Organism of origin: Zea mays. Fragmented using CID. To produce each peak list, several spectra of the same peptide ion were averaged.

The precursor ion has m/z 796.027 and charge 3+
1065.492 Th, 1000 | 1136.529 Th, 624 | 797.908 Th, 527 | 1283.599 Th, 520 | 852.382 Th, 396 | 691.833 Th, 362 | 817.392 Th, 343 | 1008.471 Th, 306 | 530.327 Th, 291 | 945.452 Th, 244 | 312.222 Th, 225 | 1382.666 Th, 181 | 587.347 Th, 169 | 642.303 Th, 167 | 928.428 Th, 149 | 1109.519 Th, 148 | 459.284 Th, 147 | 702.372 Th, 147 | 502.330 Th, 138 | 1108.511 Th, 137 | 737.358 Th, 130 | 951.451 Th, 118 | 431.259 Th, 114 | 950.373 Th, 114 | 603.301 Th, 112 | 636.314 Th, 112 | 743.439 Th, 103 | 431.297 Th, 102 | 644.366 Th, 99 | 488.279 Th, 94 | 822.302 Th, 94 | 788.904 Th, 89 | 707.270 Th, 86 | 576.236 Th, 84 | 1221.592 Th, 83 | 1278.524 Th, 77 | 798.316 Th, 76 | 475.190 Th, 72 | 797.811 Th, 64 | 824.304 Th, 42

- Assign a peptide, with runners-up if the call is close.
  1. AMSGQTMDQSQLYQDVDNVQK 99%

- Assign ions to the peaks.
  475.190 = b5; 488.279 = y4; 576.236 = b6; 603.301 = y5; 702.372 = y6; 707.270 = b7; 817.392 = y7; 822.302 = b8; 928.428 = y8-NH3; 945.452 = y8; 1108.511 = y9; 1109.519 = y9 13C; 1221.592 = y10; 1278.524 = b12

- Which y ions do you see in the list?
  y4, y5, y6, y7, y8, y9 and y10.